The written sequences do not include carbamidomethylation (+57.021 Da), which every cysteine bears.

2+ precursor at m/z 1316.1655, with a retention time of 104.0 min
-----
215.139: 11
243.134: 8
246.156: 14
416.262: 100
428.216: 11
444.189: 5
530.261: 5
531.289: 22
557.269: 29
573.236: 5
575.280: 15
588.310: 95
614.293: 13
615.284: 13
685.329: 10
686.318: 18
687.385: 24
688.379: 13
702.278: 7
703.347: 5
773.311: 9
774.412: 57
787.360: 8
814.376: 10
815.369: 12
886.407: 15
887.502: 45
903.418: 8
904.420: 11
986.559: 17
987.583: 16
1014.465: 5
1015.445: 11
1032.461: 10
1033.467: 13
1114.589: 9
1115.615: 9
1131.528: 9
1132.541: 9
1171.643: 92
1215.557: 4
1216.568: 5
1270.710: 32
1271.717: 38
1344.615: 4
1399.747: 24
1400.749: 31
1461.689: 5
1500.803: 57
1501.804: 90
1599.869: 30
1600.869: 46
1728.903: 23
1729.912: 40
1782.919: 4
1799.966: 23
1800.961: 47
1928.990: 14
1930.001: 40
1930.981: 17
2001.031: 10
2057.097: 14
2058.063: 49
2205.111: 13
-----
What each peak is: y2 = 246.16; y4 = 416.26; y5 = 531.29; y6 = 588.31; y7 = 687.39; y8 = 774.41; y9 = 887.50; y10 = 986.56; y12 = 1171.64; y13 = 1270.71; y14 = 1399.75; y15 = 1500.80; y16 = 1599.87; y17 = 1728.90; y18 = 1799.97; y19 = 1928.99; b2 = 243.13; b4 = 428.22; b5 = 575.28; b7 = 703.35; b9 = 903.42; b10 = 1032.46; b11 = 1131.53; y18-17 = 1782.92; b5-18 = 557.27; b6-18 = 614.29; b6-17 = 615.28; b7-18 = 685.33; b7-17 = 686.32; b8-18 = 814.38; b10-18 = 1014.47; b10-17 = 1015.45; b12-17 = 1215.56; a2 = 215.14; b11 M+1 = 1132.54; b12-17 M+1 = 1216.57; y13 M+1 = 1271.72; y14 M+1 = 1400.75; y15 M+1 = 1501.80; y16 M+1 = 1600.87; y17 M+1 = 1729.91; y18 M+1 = 1800.96
Proposed sequence: EIANFGAEAEVTEVGQVLSVGDGIAR
Probability: 0.99
Other possibilities: none close
PTMs: none
Backbone bonds with an ion: 19 of 25
Source protein: ATP synthase subunit alpha (atpA, A0A3G8M7C4)
Order not shown by the fragments: E1-I2, A3-N4, G6-A7, G15-Q16, G23-I24, A25-R26

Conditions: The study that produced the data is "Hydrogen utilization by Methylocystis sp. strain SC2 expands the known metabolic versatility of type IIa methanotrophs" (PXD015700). Sample from Methylocystis hydrogenophila. Experimental condition: strain: SC2; material: cells. Proteolysis was carried out with trypsin. Instrument used: Q Exactive.